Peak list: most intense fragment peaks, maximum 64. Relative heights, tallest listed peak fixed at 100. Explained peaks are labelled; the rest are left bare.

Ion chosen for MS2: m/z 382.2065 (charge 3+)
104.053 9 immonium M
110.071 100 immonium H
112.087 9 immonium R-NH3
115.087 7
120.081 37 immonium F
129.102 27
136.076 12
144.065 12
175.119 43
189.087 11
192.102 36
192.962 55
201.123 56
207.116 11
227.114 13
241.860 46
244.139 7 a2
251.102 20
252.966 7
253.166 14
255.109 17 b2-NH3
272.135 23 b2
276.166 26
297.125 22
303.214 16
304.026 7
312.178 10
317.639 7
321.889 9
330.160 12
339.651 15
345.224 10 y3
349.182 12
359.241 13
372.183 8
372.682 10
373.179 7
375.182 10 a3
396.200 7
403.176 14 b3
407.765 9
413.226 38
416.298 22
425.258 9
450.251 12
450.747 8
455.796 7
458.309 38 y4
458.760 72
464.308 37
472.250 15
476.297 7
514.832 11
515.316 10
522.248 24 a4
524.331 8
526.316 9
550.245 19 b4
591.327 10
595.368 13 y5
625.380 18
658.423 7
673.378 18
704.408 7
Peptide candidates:
  DRMFHIRAV | near certain, 99%
Mods: none
Elemental formula: C50H81N17O12S
Monoisotopic mass: 1143.5971 Da
Share of listed intensity explained: 27%
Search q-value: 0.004
Observed mass: 1143.598 Da

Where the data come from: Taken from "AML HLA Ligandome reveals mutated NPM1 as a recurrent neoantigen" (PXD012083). Sampled organism(s): Homo sapiens. Protease: none. Fragmentation technique: HCD.